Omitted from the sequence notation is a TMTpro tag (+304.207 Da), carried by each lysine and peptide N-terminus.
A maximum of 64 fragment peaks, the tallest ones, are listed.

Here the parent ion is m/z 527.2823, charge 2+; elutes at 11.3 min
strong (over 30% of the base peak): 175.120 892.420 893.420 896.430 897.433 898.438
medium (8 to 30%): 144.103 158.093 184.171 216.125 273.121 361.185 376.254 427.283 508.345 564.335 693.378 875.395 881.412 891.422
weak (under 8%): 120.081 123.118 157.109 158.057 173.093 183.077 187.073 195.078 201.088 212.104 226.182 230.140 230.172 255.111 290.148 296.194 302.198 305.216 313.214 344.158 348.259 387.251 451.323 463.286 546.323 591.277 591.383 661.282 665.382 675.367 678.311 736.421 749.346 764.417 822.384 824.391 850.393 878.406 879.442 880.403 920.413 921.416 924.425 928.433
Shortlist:
- ASTEADR | 99%
Monoisotopic mass: 1052.5423 Da
Error: +7.4 ppm
Intensity explained: 35%
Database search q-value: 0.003
Stretches of unproven order: none
Assignments: {"175.120": "y1", "290.148": "y2", "361.185": "y3", "591.277": "y5", "678.311": "y6", "376.254": "b1", "463.286": "b2", "564.335": "b3", "693.378": "b4", "764.417": "b5", "879.442": "b6", "157.109": "y1-H2O", "158.093": "y1-NH3", "273.121": "y2-NH3", "344.158": "y3-NH3", "661.282": "y6-NH3", "546.323": "b3-H2O", "675.367": "b4-H2O", "348.259": "a1", "665.382": "a4", "736.421": "a5", "305.216": "whole tag"}

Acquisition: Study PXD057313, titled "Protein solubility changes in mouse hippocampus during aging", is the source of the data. Organism: Mus musculus. Digestion enzyme: trypsin. Recorded with HCD fragmentation (instrument: Orbitrap Exploris 480).